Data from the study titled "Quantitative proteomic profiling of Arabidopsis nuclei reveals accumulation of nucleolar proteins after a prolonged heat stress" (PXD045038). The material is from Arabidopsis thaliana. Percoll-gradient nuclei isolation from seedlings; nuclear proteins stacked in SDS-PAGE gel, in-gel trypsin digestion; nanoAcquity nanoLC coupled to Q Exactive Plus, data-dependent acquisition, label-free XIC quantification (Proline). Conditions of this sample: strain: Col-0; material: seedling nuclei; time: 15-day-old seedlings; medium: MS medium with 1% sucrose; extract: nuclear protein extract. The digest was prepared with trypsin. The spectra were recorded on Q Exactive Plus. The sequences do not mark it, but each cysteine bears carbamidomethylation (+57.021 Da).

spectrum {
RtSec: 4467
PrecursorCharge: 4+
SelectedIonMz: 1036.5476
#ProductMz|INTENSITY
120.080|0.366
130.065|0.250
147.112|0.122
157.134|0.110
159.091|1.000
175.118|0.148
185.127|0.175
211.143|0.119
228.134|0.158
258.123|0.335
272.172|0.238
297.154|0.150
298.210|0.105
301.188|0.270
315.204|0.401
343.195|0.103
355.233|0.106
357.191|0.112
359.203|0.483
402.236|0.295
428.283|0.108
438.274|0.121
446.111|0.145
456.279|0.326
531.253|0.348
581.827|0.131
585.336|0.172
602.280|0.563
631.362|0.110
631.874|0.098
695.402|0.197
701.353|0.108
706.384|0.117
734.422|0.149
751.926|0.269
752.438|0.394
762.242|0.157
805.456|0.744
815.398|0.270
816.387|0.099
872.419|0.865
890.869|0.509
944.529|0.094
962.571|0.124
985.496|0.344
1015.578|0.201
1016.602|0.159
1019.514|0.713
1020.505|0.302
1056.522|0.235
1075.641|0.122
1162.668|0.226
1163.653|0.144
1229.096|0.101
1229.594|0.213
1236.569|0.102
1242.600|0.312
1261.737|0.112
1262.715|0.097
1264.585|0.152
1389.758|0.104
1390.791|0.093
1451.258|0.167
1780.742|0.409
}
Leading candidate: VVIEHGAVPIFVQLLASQSDDVREQAVWALGNVAGDSPR, 99%
PTMs: none | Calculated monoisotopic mass: 4142.1549 Da | Intensity explained: 63% | Measured neutral mass: 4142.161 Da
Interpreted peaks: 120.080 = imm F, 157.134 = int. LA-CO, 159.091 = imm W, 175.118 = y1, 185.127 = int. LA, 211.143 = int. PI, 228.134 = int. VQ, 258.123 = int. WA, 272.172 = y2, 298.210 = int. LLA, 355.233 = int. QLL, 357.191 = int. AVW, 359.203 = y3, 531.253 = y5, 581.827 = b11(2+), 585.336 = int. PIFVQ, 602.280 = y6, 631.362 = b12(2+), 695.402 = b13(2+), 701.353 = y7, 706.384 = b7, 751.926 = b14(2+), 805.456 = b8, 815.398 = y8, 872.419 = y9, 985.496 = y10, 1015.578 = b10, 1020.505 = y19(2+), 1056.522 = y11, 1162.668 = b11, 1229.096 = y23(2+), 1229.594 = y23(2+)+i, 1242.600 = y12, 1261.737 = b12, 1264.585 = y24(2+), 1389.758 = b13, 1451.258 = b27(2+)